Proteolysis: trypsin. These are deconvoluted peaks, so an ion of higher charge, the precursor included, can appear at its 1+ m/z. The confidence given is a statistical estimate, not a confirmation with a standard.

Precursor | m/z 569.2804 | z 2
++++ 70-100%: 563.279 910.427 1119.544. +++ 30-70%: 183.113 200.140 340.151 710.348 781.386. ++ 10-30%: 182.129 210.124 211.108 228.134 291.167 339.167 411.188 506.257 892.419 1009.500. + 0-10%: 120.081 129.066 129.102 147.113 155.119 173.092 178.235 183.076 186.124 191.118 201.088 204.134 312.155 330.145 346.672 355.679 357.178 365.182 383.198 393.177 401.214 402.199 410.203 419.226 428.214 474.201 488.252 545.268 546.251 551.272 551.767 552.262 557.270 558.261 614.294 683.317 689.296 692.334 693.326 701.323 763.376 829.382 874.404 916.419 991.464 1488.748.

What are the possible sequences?
QVEAFGSQSGK
Conf.: 99%

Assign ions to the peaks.
120.081 = imm. F; 129.102 = y(1)-H2O; 147.113 = y(1); 173.092 = int. EA-CO; 183.076 = int. EA-H2O; 186.124 = y(2)-H2O; 200.140 = a(2); 201.088 = int. EA; 204.134 = y(2); 210.124 = b(2)-H2O; 211.108 = b(2)-NH3; 228.134 = b(2); 291.167 = y(3); 339.167 = b(3)-H2O; 340.151 = b(3)-NH3; 346.672 = y(7)-H2O^2; 355.679 = y(7)^2; 357.178 = b(3); 401.214 = y(4)-H2O; 402.199 = y(4)-NH3; 410.203 = b(4)-H2O; 411.188 = b(4)-NH3; 419.226 = y(4); 428.214 = b(4); 488.252 = y(5)-H2O; 506.257 = y(5); 545.268 = y(6)-H2O; 546.251 = y(6)-NH3; 557.270 = b(5)-H2O; 558.261 = b(5)-NH3; 563.279 = y(6); 614.294 = b(6)-H2O; 692.334 = y(7)-H2O; 693.326 = y(7)-NH3; 701.323 = b(7)-H2O; 710.348 = y(7); 763.376 = y(8)-H2O; 781.386 = y(8); 829.382 = b(8)-H2O; 892.419 = y(9)-H2O; 910.427 = y(9); 916.419 = b(9)-H2O; 1009.500 = y(10)

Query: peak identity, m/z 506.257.
Assignment for m/z 506.257: y(5), i.e. the last 5 residues (SQSGK), charge 1+.